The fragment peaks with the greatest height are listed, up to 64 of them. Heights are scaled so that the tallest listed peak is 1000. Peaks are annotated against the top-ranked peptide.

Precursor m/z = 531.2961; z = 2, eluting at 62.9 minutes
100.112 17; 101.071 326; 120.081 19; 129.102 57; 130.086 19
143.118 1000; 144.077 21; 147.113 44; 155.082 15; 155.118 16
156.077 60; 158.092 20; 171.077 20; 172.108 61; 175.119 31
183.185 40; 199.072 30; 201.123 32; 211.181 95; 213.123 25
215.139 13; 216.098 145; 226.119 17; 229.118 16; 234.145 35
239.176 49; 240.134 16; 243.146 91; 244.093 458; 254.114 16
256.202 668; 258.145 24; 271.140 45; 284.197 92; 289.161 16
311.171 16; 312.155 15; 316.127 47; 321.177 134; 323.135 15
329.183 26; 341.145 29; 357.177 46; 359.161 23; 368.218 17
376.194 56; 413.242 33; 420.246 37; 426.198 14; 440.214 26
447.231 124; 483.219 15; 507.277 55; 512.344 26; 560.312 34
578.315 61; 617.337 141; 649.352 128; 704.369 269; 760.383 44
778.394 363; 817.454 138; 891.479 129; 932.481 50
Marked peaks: 129.10: y1-18 | 130.09: y1-17 | 143.12: a1 | 147.11: y1 | 234.15: y2 | 240.13: internal ASV-18 | 256.20: a2 | 258.15: internal ASV | 284.20: b2 | 321.18: y3 | 329.18: internal AASV | 413.24: b3 | 420.25: y4 | 507.28: y5 | 578.32: y6 | 649.35: y7 | 760.38: y8-18 | 778.39: y8 | 891.48: y9
Ranked matches:
1) (+57.02)-LLEAASVSSK [fairly high]
Mods: carbamidomethylation on the N-terminus
Elemental formula: C45H80N12O17
Precursor mass error: +1.1 ppm
Intensity explained: 51%
From protein: Desmoplakin (DSP, P15924)
Residues: 2802-2811
Taxon: Homo sapiens
Residues whose order the peaks leave open: none

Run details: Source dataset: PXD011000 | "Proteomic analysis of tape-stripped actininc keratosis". Species: Homo sapiens. Sample conditions: material: skin stratum corneum (tape strip); clinical group: actinic keratosis lesion. Digestion: trypsin. Instrument: Q Exactive (fragmentation by HCD).